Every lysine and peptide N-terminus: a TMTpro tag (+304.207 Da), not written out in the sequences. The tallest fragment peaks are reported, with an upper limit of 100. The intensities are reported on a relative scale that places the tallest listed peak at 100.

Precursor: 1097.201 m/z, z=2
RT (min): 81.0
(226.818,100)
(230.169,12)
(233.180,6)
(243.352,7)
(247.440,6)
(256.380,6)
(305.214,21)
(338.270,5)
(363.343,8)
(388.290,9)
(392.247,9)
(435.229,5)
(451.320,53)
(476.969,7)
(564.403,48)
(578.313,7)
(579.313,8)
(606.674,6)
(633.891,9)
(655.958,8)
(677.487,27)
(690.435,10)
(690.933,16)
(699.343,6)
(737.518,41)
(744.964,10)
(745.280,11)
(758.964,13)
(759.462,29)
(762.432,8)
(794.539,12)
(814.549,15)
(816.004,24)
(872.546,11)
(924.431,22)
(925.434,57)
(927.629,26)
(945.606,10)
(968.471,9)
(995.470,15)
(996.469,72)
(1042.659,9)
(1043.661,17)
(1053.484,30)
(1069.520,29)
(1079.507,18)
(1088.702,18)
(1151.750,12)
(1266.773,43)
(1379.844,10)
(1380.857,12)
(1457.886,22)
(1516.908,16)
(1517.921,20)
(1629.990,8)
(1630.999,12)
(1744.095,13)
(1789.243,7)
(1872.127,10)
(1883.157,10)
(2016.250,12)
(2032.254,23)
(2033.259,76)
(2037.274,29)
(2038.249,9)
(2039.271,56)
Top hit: KGPFIDLHLLK 0.99
Modifications: only the fixed ones; Molecular formula: C86[13C]21H176N18[15N]6O23; Monoisotopic mass: 2192.3867 Da; Share of listed intensity explained: 35%; Measured neutral mass: 2192.387 Da
Fragment matches: 451.320 -> y1, 564.403 -> y2, 677.487 -> y3, 814.549 -> y4, 927.629 -> y5, 1042.659 -> y6, 737.518 -> b1, 794.539 -> b2, 1151.750 -> b5, 1266.773 -> b6, 633.891 -> b6^2+, 1379.844 -> b7, 690.435 -> b7^2+, 1516.908 -> b8, 758.964 -> b8^2+, 1629.990 -> b9, 1088.702 -> precursor-NH3^2+, 305.214 -> whole tag, 690.933 -> b7^2+ M+1, 1380.857 -> b7 M+1, 1517.921 -> b8 M+1, 1630.999 -> b9 M+1

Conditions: The protein sample was treated with trypsin for digestion. The instrument was Orbitrap Fusion Lumos.